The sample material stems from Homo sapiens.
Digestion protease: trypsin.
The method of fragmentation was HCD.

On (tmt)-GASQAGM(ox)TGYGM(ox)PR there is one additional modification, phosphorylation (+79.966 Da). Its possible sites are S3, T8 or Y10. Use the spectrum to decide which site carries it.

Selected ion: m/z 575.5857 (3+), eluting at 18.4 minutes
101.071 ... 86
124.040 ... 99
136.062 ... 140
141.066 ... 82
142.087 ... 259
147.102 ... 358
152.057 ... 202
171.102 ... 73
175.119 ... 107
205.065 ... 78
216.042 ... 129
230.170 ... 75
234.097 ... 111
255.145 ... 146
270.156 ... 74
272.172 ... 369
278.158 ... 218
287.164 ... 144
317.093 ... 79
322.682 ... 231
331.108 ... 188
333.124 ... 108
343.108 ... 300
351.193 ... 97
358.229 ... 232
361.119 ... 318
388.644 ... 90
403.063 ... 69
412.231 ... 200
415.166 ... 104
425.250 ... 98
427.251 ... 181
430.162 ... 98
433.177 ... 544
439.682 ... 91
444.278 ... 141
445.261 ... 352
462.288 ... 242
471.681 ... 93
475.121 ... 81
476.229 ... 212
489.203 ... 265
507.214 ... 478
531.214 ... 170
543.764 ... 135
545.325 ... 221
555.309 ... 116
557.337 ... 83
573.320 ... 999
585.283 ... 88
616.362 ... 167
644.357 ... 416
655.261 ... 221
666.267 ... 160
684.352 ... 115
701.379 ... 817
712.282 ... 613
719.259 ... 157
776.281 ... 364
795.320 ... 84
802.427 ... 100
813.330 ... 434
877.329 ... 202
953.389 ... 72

The observation of y6++ at 388.644, y5 at 719.259 and y6 at 776.281 is consistent with Y10 and inconsistent with T8. Localization to Y10 is in line with b4 at 573.320, b5 at 644.357 and b6 at 701.379; localization to S3 is not. It is on Y10, making the peptide (tmt)-GASQAGM(ox)TGY(ph)GM(ox)PR.

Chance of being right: 0.99
Annotated peaks: 573.320 b4, 701.379 b6, 712.282 y6-CH4SO, 813.330 y7-CH4SO, 644.357 b5, 272.172 y2, 776.281 y6, 445.261 b3, 358.229 b2, 545.325 a4, 655.261 y5-CH4SO, 476.229 y4, 877.329 y7, 412.231 y4-CH4SO, 427.251 b3-H2O, 616.362 a5, 719.259 y5, 255.145 y2-NH3, 216.042 imm Y(ph), 555.309 b4-H2O, 684.352 b6-NH3, 175.119 y1, 430.162 y7-H2O++, 388.644 y6++, 101.071 imm Q, 230.170 tag ion